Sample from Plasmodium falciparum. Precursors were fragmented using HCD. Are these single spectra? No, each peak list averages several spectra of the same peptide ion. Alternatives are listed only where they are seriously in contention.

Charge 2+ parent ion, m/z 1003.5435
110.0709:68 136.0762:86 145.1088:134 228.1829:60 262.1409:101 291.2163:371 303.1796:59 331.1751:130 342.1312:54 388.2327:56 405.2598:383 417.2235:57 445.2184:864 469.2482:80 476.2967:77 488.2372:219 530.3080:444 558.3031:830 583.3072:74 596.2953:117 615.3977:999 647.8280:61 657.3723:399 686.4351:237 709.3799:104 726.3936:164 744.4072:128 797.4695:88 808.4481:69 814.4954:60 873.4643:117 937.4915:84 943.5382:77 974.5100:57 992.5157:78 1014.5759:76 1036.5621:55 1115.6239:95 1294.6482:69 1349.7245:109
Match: [iTRAQ4plex]-GENIVSFTAEQAPINK[iTRAQ4plex]
Est. probability: 0.99
Formula: C83[13C]6H144N22[15N]2O28
Backbone bonds with an ion: 13 of 15
Residues whose order the peaks leave open: G1-E2, P13-I14
Fragment ions: 615.3977 y4, 445.2184 b3, 558.3031 b4, 530.3080 a4, 657.3723 b5, 405.2598 y2, 291.2163 y1, 686.4351 y5, 726.3936 b6-H2O, 145.1088 whole tag, 331.1751 b2, 744.4072 b6, 873.4643 b7-H2O, 1349.7245 y11, 1115.6239 y9, 797.4695 y6-NH3, 992.5157 b8, 943.5382 y7, 1014.5759 y8, 814.4954 y6, 303.1796 a2, 974.5100 b8-H2O, 417.2235 a3, 388.2327 y2-NH3